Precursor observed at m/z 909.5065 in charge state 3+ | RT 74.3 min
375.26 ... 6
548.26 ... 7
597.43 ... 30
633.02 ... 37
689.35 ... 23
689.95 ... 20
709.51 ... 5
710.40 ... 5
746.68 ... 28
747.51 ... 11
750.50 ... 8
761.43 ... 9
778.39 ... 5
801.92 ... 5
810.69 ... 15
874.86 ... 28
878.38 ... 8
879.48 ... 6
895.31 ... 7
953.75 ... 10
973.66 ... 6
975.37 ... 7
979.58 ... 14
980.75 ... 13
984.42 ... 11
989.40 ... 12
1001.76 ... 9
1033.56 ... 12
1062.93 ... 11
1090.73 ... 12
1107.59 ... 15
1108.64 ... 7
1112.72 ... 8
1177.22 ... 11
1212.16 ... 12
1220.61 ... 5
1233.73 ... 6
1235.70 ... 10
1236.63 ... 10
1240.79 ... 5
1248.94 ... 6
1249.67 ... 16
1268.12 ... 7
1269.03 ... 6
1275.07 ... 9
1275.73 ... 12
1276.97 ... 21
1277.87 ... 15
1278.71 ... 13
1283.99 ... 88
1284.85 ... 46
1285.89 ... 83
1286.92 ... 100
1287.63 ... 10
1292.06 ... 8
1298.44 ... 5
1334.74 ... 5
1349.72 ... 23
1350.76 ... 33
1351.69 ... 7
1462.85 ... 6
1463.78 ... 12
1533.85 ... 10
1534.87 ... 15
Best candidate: [TMTpro]-GGENVK[TMTpro]AINQQTGAFVEISR (0.99)
Mods: a TMTpro tag on the N-terminus and a TMTpro tag on K6; Formula: C106[13C]14H198N30[15N]4O37; Calculated mass: 2725.5008 Da; Precursor error: -1.2 ppm; Protein: Far upstream element-binding protein 2 (KHSRP, Q92945); Precursor neutral mass: 2725.498 Da; Order taken from the database: G1-E3, V16-E17, I18-S19
Peaks accounted for: b7++ = 633.02 | b6++ = 597.43 | b9++ = 746.68 | b11++ = 874.86 | y12 = 1349.72 | y16+++ or b8++ = 689.35 | b19++ = 1276.97 | b10++ = 810.69 | y10 = 1107.59 | y9 = 979.58 | b14++ = 989.40 | y16++ = 1033.56 | b15++ = 1062.93 | y11 = 1235.70 | y14 = 1533.85 | b13++ = 953.75 | b5 = 761.43 | y8 = 878.38 | y6 = 750.50 | y10 M+1 = 1108.64 | b3 = 548.26 | y3 = 375.26 | y13 = 1462.85

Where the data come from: Sample source (organism): Homo sapiens. Sample details: strain: HEK293T; material: cell lysate, soluble fraction after heating; treatment: thermal gradient 42-62 °C (PISA); fraction: 3. Protein digestion was performed with trypsin. Measured on Orbitrap Eclipse (CID). Low-resolution MS/MS; allow 0.5 m/z on fragment masses.